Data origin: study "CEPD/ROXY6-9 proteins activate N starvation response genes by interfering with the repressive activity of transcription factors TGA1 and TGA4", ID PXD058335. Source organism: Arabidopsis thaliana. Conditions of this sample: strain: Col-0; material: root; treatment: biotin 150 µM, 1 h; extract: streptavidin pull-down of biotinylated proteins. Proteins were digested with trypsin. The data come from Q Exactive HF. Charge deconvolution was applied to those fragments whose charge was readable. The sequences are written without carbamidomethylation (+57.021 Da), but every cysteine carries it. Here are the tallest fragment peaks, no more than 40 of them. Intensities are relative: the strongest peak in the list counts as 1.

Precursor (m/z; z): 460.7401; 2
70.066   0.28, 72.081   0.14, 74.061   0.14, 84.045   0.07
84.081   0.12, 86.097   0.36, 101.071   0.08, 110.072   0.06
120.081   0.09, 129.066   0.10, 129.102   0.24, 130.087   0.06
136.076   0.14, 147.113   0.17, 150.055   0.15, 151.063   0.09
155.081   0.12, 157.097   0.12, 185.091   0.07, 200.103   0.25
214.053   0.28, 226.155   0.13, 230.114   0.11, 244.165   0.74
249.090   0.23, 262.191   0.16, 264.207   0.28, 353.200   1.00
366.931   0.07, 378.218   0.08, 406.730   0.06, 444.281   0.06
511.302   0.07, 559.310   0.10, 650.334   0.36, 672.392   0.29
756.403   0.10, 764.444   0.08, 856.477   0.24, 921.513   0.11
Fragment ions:
mz,ion
147.113,y1
244.165,y2
444.281,y4
559.310,y5
672.392,y6
249.090,b2
129.102,y1-H2O
130.087,y1-NH3
226.155,y2-H2O
185.091,b2-CH4SO
74.061,a1
70.066,P immonium
84.081,K-NH3 immonium
86.097,L/I immonium
Candidate sequences:
* TM(+15.99)LDSIPK: almost certain, 99%
Modified residues: oxidation on M2
Molecular formula: C39H69N9O14S
Intensity explained: 40%
Bonds covered: 5 of 7
Measured neutral mass: 919.466 Da